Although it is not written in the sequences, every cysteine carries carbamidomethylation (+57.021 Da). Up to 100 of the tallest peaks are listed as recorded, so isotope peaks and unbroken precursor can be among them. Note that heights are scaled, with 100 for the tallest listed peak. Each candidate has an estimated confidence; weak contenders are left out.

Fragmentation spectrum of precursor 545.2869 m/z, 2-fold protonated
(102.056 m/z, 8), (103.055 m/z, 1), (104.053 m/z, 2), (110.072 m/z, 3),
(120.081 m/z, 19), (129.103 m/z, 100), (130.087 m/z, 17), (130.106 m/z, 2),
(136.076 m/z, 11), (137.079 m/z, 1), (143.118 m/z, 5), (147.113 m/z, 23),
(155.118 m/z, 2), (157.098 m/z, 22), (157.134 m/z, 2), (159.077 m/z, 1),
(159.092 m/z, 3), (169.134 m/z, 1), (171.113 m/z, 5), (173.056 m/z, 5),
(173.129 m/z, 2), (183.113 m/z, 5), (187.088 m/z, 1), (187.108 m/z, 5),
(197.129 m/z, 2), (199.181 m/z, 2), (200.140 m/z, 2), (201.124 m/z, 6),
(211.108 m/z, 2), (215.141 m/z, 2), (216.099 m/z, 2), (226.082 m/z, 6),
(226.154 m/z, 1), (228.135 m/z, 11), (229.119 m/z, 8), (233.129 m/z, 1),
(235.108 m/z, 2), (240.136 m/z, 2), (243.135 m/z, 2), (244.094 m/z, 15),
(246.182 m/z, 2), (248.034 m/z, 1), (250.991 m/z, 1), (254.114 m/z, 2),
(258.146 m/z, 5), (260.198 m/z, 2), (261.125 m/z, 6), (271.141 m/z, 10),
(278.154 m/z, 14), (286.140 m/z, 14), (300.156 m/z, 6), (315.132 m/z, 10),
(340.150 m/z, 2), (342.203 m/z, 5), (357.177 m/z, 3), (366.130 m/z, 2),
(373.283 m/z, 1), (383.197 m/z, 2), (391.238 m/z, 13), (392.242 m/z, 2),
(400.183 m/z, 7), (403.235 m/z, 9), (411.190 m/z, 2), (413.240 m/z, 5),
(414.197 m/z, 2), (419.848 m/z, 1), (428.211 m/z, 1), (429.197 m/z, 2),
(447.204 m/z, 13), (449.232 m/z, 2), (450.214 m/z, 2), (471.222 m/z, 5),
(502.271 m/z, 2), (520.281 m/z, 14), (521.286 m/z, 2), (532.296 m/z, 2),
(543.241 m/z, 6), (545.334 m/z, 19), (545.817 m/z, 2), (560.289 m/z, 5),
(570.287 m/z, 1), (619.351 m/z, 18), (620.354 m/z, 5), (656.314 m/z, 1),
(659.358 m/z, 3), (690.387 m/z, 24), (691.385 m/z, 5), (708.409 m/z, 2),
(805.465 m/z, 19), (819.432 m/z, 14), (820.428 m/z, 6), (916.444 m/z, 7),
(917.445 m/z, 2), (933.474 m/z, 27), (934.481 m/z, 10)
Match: (carb)-INEAVELMK
Confidence: 99%
Mods: carbamylation on the N-terminus
Elemental formula: C46H80N12O16S
Mass error: +5.2 ppm
Explained intensity: 68%
Cleavages seen: 8 of 8
Protein: Alcohol dehydrogenase 6 (ADH6, P28332)
Location: 356-364
Observed mass: 1088.559 Da
Residues whose order the peaks leave open: none
Peak annotations: a1 129.103, y8 933.474, y6 690.387, y1 147.113, b1 157.098, y5 619.351, y1-NH3 130.087, NE internal 244.094, y4 520.281, y2 278.154, y7 819.432, y3 391.238, NEA internal 315.132, y8 isotope 934.481, b2 271.141, Imm-E 102.056, VE internal 229.119, y8-NH3 916.444, b3 400.183, y7 isotope 820.428, EAV internal 300.156, VE-CO internal 201.124, y2-NH3 261.125, NE-H2O internal 226.082, VEL internal 342.203, AVEL internal 413.240, y6 isotope 691.385, y5 isotope 620.354, b4 471.222, AV-CO internal 143.118, AV internal 171.113, y8-NH3 isotope 917.445, NE-CO internal 216.099, EAVE internal 429.197, NEAV internal 414.197, b2-NH3 254.114, Imm-M 104.053, y4-H2O 502.271, EL-CO internal 215.141, VE-H2O internal 211.108, a1 isotope 130.106, EL internal 243.135, y3 isotope 392.242, y4 isotope 521.286, b5 570.287

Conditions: This one is from Homo sapiens. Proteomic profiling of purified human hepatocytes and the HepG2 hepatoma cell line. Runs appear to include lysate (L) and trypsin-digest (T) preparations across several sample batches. The sample: method: Q Exactive, LC-MS/MS. Protein digestion was performed with trypsin. Acquired with HCD fragmentation.